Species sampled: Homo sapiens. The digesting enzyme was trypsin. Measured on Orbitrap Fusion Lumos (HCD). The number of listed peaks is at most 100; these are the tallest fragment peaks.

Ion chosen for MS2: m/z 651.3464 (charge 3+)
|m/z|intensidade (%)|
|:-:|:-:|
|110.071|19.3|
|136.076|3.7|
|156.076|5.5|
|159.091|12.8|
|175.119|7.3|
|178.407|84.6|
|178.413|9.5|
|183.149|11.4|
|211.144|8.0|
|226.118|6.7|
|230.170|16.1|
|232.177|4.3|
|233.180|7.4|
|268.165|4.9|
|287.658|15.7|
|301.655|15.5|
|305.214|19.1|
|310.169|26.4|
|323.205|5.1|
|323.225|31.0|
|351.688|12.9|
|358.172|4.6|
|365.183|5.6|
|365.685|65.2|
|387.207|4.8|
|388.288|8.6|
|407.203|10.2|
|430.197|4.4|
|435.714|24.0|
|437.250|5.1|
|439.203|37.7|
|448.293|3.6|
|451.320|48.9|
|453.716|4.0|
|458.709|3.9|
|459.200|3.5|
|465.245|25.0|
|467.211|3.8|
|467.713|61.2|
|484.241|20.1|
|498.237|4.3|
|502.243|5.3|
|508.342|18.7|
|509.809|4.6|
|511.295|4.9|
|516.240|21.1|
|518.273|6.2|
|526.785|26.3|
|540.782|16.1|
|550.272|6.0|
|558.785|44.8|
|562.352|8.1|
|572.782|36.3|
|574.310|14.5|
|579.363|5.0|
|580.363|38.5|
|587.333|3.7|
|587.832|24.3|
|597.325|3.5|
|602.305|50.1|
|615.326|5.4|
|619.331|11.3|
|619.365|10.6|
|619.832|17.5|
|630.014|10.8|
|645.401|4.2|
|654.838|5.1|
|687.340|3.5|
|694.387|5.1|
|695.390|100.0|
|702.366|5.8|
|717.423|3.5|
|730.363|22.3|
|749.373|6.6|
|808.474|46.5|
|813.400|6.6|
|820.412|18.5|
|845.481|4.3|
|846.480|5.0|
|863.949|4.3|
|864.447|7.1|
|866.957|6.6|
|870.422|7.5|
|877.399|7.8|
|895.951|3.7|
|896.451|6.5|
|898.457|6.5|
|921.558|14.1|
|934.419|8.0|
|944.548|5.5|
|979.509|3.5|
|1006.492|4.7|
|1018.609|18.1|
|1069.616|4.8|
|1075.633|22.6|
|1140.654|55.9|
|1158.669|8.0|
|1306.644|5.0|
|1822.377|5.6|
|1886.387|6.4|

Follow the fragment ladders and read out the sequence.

In neutral form, the 3+ precursor at m/z 651.3464 has a mass of 1951.017 Da.

y ions read from the C-terminal end; the starting point is water plus a proton (19.018):
y1 451.320: +432.302 = K(+304.21)
y2 580.363: +129.043 = E
y3 695.390: +115.027 = D
y4 808.474: +113.084 = L/I
y5 921.558: +113.084 = L/I
y6 1018.609: +97.051 = P
y7 1075.633: +57.024 = G
What remains between the final y ion and the whole peptide (MH+)? 876.39 = residues left unassigned

b-ion series, N-terminus onward, starting at 1.007 (a proton):
b1 465.245: +464.238 = C(+57.02) with the terminal +304.21
b2 602.305: +137.060 = H
b3 730.363: +128.058 = Q
b4 877.399: +147.036 = M(+15.99)
b5 934.419: +57.020 = G

The matching peptide is [+304.2071]-C[+57.0215]HQM[+15.9949]GPLIDEK[+304.2071]; 1951.015 Da is its calculated mass. Caveat: nothing in these steps tells L from I.

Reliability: 99%
Ion assignments: 110.071 imm H | 183.149 internal PL-CO | 211.144 internal PL | 268.165 internal GPL | 301.655 b2^2 | 305.214 whole tag | 365.685 b3^2 | 430.197 b4-H2O^2 | 437.250 a1 | 439.203 b4^2 | 451.320 y1 | 458.709 b5-H2O^2 | 459.200 b5-NH3^2 | 465.245 b1 | 467.713 b5^2 | 509.809 y6^2 | 516.240 b6^2 | 562.352 y2-H2O | 572.782 b7^2 | 574.310 a2 | 580.363 y2 | 602.305 b2 | 630.014 prec-CH4SO^3 | 695.390 y3 | 702.366 a3 | 730.363 b3 | 808.474 y4 | 813.400 b4-CH4SO | 870.422 b5-CH4SO | 877.399 b4 | 921.558 y5 | 934.419 b5 | 1018.609 y6 | 1075.633 y7 | 1158.669 y8-CH4SO